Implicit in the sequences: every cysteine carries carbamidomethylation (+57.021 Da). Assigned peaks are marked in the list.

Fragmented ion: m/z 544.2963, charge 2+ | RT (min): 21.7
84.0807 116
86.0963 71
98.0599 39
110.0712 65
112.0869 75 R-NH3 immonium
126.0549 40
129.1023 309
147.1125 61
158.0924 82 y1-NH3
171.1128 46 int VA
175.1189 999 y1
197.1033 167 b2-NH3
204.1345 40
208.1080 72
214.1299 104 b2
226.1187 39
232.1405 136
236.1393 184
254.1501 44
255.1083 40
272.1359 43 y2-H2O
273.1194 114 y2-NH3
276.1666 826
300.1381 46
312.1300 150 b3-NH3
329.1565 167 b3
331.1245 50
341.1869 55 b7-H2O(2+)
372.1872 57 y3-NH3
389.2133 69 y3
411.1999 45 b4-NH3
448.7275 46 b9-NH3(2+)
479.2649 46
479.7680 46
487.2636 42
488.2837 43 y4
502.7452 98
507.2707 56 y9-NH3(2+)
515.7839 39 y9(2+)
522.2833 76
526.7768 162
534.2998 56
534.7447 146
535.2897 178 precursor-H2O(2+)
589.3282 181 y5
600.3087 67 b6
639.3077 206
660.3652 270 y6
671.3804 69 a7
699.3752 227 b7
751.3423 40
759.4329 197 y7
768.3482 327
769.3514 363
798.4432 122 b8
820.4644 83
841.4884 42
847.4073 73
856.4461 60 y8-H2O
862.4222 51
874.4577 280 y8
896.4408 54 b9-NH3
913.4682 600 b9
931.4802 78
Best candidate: GRDVATVVDR
Confidence in the match: very high, 99%
Molecular formula: C44H78N16O16 | Theoretical neutral mass: 1086.5782 Da | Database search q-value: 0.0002 | Protein match: Uridine kinase (udk, A0A2G9IEV2) | Location: 151-160 | Precursor neutral mass: 1086.578 Da | Order not shown by the fragments: none

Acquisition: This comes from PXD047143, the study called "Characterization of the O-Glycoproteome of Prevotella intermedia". Biological source: Prevotella intermedia ATCC 25611 = DSM 20706. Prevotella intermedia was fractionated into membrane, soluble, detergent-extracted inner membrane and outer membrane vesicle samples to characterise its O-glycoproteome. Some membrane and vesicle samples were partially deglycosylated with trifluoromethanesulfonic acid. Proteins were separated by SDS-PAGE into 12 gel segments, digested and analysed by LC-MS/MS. Proteins were cut into peptides with trypsin. The instrument was Orbitrap Fusion Lumos, and the fragmentation method was HCD.